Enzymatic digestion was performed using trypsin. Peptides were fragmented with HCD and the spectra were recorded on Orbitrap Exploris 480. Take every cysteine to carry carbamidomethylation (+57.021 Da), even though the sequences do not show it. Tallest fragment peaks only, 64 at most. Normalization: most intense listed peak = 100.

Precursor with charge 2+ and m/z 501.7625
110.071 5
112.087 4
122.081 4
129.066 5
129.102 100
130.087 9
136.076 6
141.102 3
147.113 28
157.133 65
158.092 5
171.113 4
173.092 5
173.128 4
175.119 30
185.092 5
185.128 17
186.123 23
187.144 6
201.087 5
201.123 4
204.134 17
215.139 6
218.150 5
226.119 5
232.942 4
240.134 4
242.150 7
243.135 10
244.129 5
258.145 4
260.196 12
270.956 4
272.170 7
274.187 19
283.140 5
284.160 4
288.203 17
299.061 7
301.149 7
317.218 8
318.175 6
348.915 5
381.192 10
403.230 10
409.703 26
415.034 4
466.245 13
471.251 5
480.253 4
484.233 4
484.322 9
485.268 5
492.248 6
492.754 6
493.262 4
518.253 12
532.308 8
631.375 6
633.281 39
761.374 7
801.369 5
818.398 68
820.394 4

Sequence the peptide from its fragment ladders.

The precursor m/z of 501.7625 at charge 2+ translates to a neutral mass of 1001.510 Da.

Here is the y series, read from the C-terminus and starting from water plus a proton (19.018):
y1 175.119: +156.101 = R
y2 274.187: +99.068 = V
y3 403.230: +129.043 = E
y4 518.253: +115.023 = D
y5 633.281: +115.028 = D
y6 761.374: +128.093 = K
y7 818.398: +57.024 = G
Delta mass, final y ion to intact peptide (MH+): 184.12 = a gap that could be A + L/I

The b series is read from the N-terminus and starts from a proton (1.007):
b2 185.128: +184.121 = a gap that could be A + L/I
b3 242.150: +57.022 = G
b5 485.268: +243.118 = a gap that could be D + K, or G + W, or R + S

What the steps support is (184.121 Da)GKDDEVR; they leave the rest open.

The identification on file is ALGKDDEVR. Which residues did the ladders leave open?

Gap 184.121 -> AL (184.121)
The whole peptide comes to 1001.514 Da, against 1001.510 measured.

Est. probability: 0.99
Peak identities:
y7: 818.398
a2: 157.133
y5: 633.281
y1: 175.119
y7 2+: 409.703
internal GK: 186.123
y2: 274.187
b2: 185.128
y8 2+: 466.245
y4: 518.253
y3: 403.230
y6 2+: 381.192
b3: 242.150
internal GKD: 301.149
y6: 761.374
precursor-H2O 2+: 492.754
internal KD: 244.129
y7-NH3: 801.369
b5: 485.268
y1-NH3: 158.092
internal LG: 171.113
R-NH3 immonium: 112.087